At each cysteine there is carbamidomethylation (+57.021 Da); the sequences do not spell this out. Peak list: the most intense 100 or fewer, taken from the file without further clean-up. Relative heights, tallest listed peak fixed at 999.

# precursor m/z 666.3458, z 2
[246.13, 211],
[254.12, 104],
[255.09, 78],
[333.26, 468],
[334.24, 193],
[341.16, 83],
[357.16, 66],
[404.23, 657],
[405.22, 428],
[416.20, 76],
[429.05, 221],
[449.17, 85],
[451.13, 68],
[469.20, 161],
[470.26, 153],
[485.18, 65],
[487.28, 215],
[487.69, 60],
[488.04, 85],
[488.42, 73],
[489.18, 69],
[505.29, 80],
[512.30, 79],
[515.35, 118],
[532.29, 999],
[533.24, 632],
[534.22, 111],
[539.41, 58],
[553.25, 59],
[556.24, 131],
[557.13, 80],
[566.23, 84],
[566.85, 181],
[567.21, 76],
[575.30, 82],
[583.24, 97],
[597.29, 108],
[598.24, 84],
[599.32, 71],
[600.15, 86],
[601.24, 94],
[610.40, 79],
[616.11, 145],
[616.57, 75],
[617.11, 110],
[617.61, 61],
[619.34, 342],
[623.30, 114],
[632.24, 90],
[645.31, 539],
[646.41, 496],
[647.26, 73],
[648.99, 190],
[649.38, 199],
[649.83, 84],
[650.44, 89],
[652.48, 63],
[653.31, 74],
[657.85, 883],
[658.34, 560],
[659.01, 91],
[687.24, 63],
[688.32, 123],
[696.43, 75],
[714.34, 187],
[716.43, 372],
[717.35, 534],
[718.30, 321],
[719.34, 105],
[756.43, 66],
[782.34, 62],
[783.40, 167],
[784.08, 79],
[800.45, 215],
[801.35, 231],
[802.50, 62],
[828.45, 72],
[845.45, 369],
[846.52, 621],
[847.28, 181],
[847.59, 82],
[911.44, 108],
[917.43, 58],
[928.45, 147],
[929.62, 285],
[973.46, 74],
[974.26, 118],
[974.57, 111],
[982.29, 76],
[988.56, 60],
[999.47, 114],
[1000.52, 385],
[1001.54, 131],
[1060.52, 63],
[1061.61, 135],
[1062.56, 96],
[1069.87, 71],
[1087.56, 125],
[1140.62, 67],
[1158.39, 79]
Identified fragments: 246.13 is y2, 333.26 is y3, 404.23 is y4, 532.29 is y5, 645.31 is y6, 716.43 is y7, 845.45 is y8, 973.46 is y9, 1060.52 is y10, 487.28 is b5, 687.24 is b7, 800.45 is b8, 928.45 is b9, 999.47 is b10, 828.45 is y8-NH3, 254.12 is b3-H2O, 341.16 is b4-H2O, 469.20 is b5-H2O, 782.34 is b8-H2O, 783.40 is b8-NH3, 911.44 is b9-NH3, 1140.62 is b12-NH3
Ranked matches:
#1 LSASQEAIQASAR	99%
Modified residues: none
Molecular formula: C54H94N18O21
Theoretical neutral mass: 1330.6841 Da
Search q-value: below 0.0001
Precursor neutral mass: 1330.677 Da
Order not fixed by the main ion series: L1-A3, A12-R13

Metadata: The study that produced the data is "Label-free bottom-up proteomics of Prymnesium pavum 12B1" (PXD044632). Sample: Prymnesium parvum. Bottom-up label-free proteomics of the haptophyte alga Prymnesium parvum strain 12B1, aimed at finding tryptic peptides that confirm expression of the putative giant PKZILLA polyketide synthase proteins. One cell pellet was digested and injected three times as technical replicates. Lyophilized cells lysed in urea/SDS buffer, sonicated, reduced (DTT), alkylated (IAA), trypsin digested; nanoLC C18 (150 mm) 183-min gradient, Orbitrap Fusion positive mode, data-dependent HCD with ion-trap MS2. The sample: strain: 12B1; material: lyophilized cell pellet; extract: tryptic peptides (urea/SDS lysate). Digestion of the proteins employed trypsin. Fragmentation was carried out by CID, with Orbitrap Fusion as the instrument. The fragment scans are low resolution (about ±0.5 m/z).